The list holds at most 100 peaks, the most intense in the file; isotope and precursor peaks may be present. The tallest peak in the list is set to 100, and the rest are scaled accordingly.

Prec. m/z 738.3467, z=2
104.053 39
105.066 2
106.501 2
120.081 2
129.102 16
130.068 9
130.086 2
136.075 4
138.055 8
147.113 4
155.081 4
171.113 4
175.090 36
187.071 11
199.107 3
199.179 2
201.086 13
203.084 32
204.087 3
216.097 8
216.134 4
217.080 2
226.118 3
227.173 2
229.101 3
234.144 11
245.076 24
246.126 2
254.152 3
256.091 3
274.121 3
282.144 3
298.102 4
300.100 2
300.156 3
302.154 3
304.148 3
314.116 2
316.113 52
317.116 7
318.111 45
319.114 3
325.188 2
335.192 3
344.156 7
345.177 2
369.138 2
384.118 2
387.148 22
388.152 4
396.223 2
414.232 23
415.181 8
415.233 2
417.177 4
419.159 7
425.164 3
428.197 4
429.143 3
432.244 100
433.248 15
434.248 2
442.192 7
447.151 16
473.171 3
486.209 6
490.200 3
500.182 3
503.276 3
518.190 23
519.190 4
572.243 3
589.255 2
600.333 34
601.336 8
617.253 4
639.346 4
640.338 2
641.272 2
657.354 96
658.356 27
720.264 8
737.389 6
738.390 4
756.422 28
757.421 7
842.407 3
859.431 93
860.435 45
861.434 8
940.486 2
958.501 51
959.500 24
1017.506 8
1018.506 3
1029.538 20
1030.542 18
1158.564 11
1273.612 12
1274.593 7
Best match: MADEAVCVGPAPTSK
Confidence: secure
Modified residues: none
Theoretical neutral mass: 1474.6796 Da
Intensity explained: 88%
Bond coverage: 13 of 14
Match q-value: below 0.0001
Taxon: Homo sapiens
Measured neutral mass: 1474.679 Da
Residues the ladder does not order: M1-A2
Peak annotations: 104.053: imm. M | 129.102: y1-H2O | 130.086: y1-NH3 | 147.113: y1 | 155.081: int. GP | 171.113: int. AV | 175.090: a2 | 187.071: int. AD | 199.107: int. PT | 201.086: int. EA | 203.084: b2 | 204.087: b2 iso1 | 216.134: y2-H2O | 217.080: int. DE-CO | 226.118: int. GPA | 234.144: y2 | 245.076: int. DE | 274.121: int. AVC | 282.144: int. EAV-H2O | 298.102: int. ADE-H2O | 300.100: b3-H2O | 300.156: int. EAV | 302.154: int. VCV | 316.113: int. ADE | 317.116: int. ADE iso1 | 318.111: b3 | 319.114: b3 iso1 | 325.188: int. VGPA | 335.192: y3 | 387.148: int. ADEA | 388.152: int. ADEA iso1 | 414.232: y4-H2O | 415.181: int. DEAV | 415.233: y4-H2O iso1 | 419.159: a4 | 429.143: b4-H2O | 432.244: y4 | 433.248: y4 iso1 | 434.248: y4 iso2 | 447.151: b4 | 500.182: b5-H2O | 503.276: y5 | 518.190: b5 | 519.190: b5 iso1 | 600.333: y6 | 601.336: y6 iso1 | 617.253: b6 | 639.346: y7-H2O | 657.354: y7 | 658.356: y7 iso1 | 720.264: b7 | 756.422: y8 | 757.421: y8 iso1 | 842.407: y9-NH3 | 859.431: y9 | 860.435: y9 iso1 | 861.434: y9 iso2 | 940.486: y10-H2O | 958.501: y10 | 959.500: y10 iso1 | 1029.538: y11 | 1030.542: y11 iso1 | 1273.612: y13

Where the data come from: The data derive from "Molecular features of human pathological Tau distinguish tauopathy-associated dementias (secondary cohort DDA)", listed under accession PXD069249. The sample was obtained from Homo sapiens. Experimental condition: material: brain tissue, Brodmann area 39; extract: sarkosyl-insoluble fraction; clinical group: progressive supranuclear palsy. Proteins were digested with trypsin. The instrument was Q Exactive HF, and the fragmentation method was HCD.